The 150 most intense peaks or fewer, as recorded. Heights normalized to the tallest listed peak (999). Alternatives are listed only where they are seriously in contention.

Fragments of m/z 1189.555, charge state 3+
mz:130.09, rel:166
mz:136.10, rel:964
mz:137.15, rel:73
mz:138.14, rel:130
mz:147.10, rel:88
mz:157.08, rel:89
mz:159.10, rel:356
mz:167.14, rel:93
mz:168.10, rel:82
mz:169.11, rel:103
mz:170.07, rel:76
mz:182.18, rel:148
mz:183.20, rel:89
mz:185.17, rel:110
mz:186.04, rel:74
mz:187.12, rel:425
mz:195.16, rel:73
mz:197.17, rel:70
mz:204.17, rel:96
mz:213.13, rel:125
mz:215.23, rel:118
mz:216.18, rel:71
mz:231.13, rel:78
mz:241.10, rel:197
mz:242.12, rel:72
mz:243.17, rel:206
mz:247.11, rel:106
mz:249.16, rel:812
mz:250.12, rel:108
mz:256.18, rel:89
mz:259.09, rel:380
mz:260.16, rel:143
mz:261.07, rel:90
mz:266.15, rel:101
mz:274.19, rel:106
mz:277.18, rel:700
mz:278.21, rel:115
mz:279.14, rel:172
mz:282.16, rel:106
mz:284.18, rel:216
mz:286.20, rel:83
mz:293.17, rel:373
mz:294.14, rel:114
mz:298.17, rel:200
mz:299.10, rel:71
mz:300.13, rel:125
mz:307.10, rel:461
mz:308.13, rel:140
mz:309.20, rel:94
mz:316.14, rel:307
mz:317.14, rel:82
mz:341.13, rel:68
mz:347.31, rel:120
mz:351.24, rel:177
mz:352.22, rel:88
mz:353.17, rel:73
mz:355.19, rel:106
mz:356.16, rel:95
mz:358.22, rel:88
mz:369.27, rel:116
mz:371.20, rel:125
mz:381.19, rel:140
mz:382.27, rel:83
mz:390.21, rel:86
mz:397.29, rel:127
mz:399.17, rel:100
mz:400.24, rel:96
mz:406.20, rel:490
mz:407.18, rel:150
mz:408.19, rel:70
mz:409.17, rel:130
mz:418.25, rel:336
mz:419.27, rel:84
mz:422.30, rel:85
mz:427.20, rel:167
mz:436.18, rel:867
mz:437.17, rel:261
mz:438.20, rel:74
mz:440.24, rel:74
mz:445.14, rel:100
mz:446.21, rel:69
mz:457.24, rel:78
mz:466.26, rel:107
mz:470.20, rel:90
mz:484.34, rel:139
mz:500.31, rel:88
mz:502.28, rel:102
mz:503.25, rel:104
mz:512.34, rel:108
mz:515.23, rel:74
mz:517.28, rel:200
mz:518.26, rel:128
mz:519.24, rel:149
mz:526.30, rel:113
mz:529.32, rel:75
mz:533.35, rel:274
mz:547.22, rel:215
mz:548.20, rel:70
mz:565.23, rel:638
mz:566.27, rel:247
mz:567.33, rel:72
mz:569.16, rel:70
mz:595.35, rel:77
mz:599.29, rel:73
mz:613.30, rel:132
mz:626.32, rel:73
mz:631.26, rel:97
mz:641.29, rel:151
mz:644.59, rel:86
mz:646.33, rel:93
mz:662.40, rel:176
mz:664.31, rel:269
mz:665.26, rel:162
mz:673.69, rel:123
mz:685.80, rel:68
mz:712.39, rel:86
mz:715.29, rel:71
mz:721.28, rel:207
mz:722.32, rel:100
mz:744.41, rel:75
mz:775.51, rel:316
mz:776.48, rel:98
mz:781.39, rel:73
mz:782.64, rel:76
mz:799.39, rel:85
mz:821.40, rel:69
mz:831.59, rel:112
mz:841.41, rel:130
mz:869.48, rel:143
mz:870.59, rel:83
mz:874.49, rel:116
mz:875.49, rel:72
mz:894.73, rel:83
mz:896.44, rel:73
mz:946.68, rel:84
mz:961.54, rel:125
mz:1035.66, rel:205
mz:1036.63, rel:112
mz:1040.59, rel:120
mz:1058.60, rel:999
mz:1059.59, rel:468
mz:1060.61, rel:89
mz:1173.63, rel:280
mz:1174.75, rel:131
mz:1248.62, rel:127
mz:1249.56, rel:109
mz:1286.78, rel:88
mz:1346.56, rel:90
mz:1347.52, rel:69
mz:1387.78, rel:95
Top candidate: YLELPPRPS(ph)PESSESDWETLDPSVLEDASLK
Conf.: strong
Mods: phosphorylation on S9
Theoretical neutral mass: 3565.6389 Da
Precursor neutral mass: 3565.643 Da
Residues whose order the peaks leave open: Y1-L2, P5-R7, P8-E18, S29-L30
Peak assignments: y1 at 147.10 | y3 at 347.31 | y4 at 418.25 | y5 at 533.35 | y6 at 662.40 | y7 at 775.51 | y8 at 874.49 | y9 at 961.54 | y10 at 1058.60 | y11 at 1173.63 | y12 at 1286.78 | y13 at 1387.78 | b2 at 277.18 | b3 at 406.20 | b4 at 519.24 | b7 at 869.48 | y2-NH3 at 243.17 | y5-H2O at 515.23 | y10-H2O at 1040.59 | b2-H2O at 259.09 | a2 at 249.16 | imm. Y at 136.10 | imm. W at 159.10 | b3 isotope at 407.18 | y4 isotope at 419.27 | y7 isotope at 776.48 | b7 isotope at 870.59 | y10 isotope at 1059.59 | y11 isotope at 1174.75

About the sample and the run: Sample from Mus musculus. Tandem mass spectra were obtained on Orbitrap Fusion Lumos. Expect fragment mass errors of up to 0.5 m/z.